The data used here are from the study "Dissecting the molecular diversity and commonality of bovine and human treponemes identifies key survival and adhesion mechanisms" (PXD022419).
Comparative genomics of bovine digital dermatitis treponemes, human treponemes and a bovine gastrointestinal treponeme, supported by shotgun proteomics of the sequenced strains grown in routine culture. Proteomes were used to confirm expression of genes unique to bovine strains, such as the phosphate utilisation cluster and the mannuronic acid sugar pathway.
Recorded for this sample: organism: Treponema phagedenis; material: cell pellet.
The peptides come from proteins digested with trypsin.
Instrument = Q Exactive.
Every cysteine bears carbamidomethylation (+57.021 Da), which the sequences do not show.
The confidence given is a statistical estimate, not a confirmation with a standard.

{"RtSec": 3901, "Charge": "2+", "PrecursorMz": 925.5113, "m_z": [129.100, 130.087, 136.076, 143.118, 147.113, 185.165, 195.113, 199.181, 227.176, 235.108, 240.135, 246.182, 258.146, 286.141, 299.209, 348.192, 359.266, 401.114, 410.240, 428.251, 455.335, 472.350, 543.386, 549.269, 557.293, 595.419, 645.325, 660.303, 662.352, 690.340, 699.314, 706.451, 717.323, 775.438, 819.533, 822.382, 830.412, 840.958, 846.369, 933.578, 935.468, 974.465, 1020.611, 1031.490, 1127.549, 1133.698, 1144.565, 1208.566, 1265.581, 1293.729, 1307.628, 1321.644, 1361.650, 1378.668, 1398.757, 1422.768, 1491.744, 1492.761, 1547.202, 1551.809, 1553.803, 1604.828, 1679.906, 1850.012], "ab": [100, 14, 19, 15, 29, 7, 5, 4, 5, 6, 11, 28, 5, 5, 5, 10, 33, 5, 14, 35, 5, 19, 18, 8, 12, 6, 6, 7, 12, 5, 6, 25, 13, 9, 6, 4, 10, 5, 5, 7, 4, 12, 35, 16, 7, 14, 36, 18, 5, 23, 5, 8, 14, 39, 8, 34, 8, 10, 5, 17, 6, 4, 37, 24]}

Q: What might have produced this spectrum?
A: GIKEECLSNIYAILVK (prob. 99%)

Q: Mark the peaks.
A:
1378.668,b12
1679.906,y14
1144.565,b10
428.251,b4
1020.611,y9
1422.768,y12
359.266,y3
147.113,y1
246.182,y2
706.451,y6
1850.012,prec
1293.729,y11
472.350,y4
136.076,imm. Y
543.386,y5
1551.809,y13
1031.490,b9
143.118,a2
410.240,b4-H2O
1133.698,y10
1361.650,b12-NH3
130.087,y1-NH3
717.323,b6
557.293,b5
240.135,int KE-H2O
348.192,int IYA
830.412,b7
1491.744,b13
933.578,y8
1127.549,b10-NH3
699.314,b6-H2O
819.533,y7
235.108,int YA
299.209,b3
1307.628,b11
227.176,int IL
258.146,int KE
199.181,int IL-CO
1604.828,b14

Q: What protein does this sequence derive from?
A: Aminopeptidase (FUT82_09760, A0AAE6IU81, Treponema phagedenis), residues 200 to 215 (other genes whose proteins hold it: 1).

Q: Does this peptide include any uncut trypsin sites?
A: Yes; the enzyme missed 1, after K3.